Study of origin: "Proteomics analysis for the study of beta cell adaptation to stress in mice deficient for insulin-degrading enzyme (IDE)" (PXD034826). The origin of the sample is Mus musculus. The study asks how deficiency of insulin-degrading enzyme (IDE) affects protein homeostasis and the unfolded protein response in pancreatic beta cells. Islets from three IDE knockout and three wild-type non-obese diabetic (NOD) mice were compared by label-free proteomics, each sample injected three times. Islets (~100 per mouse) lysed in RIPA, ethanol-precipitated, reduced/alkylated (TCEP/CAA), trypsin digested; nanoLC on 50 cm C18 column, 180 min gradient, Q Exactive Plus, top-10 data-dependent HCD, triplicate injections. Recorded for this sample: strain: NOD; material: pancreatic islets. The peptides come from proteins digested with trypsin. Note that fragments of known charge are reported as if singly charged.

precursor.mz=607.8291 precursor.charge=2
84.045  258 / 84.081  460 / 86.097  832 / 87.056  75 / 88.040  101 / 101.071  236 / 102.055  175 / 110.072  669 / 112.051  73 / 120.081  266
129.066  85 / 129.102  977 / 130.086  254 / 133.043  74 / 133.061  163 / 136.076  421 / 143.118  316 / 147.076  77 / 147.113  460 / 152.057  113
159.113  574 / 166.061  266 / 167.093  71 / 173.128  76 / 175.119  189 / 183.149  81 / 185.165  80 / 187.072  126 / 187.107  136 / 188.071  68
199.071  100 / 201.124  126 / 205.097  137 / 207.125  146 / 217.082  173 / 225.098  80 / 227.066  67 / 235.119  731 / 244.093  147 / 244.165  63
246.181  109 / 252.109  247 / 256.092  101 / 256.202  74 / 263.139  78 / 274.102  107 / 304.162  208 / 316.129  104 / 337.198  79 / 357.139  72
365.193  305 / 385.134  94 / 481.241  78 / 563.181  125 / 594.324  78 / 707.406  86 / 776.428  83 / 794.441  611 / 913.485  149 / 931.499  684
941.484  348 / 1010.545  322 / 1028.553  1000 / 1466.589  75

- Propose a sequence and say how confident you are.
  {"SVPHSIINGYK": "99%"}

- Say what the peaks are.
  {"1028.553": "y9", "129.102": "y1-H2O", "86.097": "L/I immonium", "235.119": "PH internal", "931.499": "y8", "110.072": "H immonium", "794.441": "y7", "159.113": "a2", "84.081": "K-NH3 immonium", "147.113": "y1", "136.076": "Y immonium", "1010.545": "y9-H2O", "130.086": "y1-NH3", "913.485": "y8-H2O", "207.125": "PH-CO internal", "187.107": "b2", "201.124": "SI internal", "707.406": "y6", "776.428": "y7-H2O", "225.098": "HS internal", "481.241": "y4", "594.324": "y5", "173.128": "SI-CO internal", "87.056": "N immonium"}

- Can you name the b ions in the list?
  b2.

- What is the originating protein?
  Large ribosomal subunit protein uL10 (Rplp0, P14869), residues 236 to 246.